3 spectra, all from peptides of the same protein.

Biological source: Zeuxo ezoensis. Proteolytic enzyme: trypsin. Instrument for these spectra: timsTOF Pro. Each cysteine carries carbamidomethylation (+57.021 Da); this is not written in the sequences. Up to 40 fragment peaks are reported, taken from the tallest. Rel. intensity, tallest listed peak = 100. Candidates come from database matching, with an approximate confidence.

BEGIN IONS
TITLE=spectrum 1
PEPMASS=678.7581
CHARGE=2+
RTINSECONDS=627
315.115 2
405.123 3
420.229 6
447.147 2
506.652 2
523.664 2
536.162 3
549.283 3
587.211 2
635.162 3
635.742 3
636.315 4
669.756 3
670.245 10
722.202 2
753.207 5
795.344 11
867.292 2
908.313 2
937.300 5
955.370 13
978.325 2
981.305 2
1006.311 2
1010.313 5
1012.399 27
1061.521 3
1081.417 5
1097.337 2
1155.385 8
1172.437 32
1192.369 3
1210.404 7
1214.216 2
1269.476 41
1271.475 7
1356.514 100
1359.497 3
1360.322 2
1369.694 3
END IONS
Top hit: SPCGCCSQCLK (confidence 0.99)
Peak annotations: [(420.229, "y3"), (795.344, "y6"), (955.370, "y7"), (1012.399, "y8"), (1172.437, "y9"), (1269.476, "y10"), (722.202, "b6"), (937.300, "b8"), (1097.337, "b9"), (1210.404, "b10"), (1155.385, "y9-NH3"), (669.756, "prec-H2O++"), (670.245, "prec-NH3++"), (1356.514, "prec")]

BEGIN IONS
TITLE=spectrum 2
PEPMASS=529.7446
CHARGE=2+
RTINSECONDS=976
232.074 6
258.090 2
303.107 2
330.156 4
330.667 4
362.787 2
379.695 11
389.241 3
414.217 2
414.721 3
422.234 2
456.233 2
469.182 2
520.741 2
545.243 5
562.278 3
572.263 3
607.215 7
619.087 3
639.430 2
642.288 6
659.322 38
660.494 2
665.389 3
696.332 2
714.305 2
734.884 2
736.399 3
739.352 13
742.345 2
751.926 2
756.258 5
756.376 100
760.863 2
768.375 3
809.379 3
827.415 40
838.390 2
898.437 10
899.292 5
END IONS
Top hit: CAAPPINCR (confidence 0.99)
Peak annotations: [(562.278, "y4"), (659.322, "y5"), (756.376, "y6"), (827.415, "y7"), (414.217, "y7++"), (898.437, "y8"), (232.074, "b2"), (303.107, "b3"), (545.243, "y4-NH3"), (642.288, "y5-NH3"), (739.352, "y6-NH3"), (520.741, "prec-H2O++")]

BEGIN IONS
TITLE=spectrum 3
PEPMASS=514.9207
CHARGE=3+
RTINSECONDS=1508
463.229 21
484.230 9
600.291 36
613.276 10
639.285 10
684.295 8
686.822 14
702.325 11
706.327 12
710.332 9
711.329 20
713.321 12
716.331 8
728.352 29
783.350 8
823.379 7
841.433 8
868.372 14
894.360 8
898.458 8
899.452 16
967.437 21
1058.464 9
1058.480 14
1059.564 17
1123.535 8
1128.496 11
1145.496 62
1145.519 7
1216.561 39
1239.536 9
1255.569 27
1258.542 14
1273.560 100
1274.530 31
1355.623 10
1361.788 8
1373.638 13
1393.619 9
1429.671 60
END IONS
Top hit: LGVGASCGIQHGVCK (confidence 0.99)
Peak annotations: [(463.229, "y4"), (600.291, "y5"), (728.352, "y6"), (841.433, "y7"), (898.458, "y8"), (1058.480, "y9"), (1145.519, "y10"), (1216.561, "y11"), (1273.560, "y12"), (686.822, "y13++"), (1429.671, "y14"), (702.325, "b8"), (711.329, "y6-NH3"), (1128.496, "y10-NH3"), (1255.569, "y12-H2O"), (1355.623, "y13-NH3"), (706.327, "y14-H2O++")]

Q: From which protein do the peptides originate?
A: Putative keratin-associated protein (A0A8K1W198).

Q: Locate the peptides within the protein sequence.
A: LGVGASCGIQHGVCK (216-230), CAAPPINCR (274-282), SPCGCCSQCLK (288-298).

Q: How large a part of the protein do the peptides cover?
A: 35 of 633 residues (6%).